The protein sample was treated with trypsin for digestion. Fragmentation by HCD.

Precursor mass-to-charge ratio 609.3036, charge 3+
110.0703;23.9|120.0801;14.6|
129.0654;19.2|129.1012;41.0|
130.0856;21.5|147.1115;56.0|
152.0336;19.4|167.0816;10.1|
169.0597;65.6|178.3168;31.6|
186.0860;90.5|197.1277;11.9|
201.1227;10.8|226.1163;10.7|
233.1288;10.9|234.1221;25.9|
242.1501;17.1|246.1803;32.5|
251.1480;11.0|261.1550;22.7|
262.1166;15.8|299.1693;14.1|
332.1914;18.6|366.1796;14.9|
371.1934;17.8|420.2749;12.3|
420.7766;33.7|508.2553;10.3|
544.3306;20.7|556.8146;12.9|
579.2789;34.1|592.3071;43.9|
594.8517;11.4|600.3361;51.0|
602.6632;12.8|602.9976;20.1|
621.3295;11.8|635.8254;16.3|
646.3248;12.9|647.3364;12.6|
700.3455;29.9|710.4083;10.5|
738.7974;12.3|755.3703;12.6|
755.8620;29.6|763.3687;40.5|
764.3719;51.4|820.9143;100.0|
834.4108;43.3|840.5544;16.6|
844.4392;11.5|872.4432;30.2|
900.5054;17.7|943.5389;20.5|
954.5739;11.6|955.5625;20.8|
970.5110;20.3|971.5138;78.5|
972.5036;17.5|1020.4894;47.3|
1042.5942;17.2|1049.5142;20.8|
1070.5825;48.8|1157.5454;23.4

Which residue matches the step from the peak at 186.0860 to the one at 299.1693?
gap=113.0833; residue=leucine or isoleucine (L/I); residue mass=113.0841

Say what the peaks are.
110.0703 = Imm-H, 129.0654 = internal AG, 129.1012 = y(1)-H2O, 130.0856 = y(1)-NH3, 147.1115 = y(1), 169.0597 = b(2)-NH3, 186.0860 = b(2), 242.1501 = internal QL, 251.1480 = internal IH, 261.1550 = y(2), 299.1693 = b(3), 332.1914 = y(3), 371.1934 = internal LQE, 579.2789 = y(10)^2, 592.3071 = y(5), 635.8254 = y(11)^2, 700.3455 = y(12)^2, 755.3703 = y(13)-H2O^2, 755.8620 = y(13)-NH3^2, 763.3687 = y(7), 764.3719 = y(13)^2, 820.9143 = y(14)^2, 834.4108 = y(8), 1020.4894 = y(9), 1157.5454 = y(10)

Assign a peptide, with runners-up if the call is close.
GQLQEIHWAGNPYANK, probability 99%

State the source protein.
BY PROTMAP: gi|472583857|gb|EMS21473.1| two-component system, chemotaxis family, sensor kinase Cph1 [Rhodosporidium toruloides NP11] gi|647403657|emb|CDR49748.1| RHTO0S31e00738g1_1 [Rhodosporidium... (FGENESH: predicted gene_16.39, A0A0K3CR20, Rhodotorula toruloides), residues 902 to 917 (other genes whose proteins hold it: 2).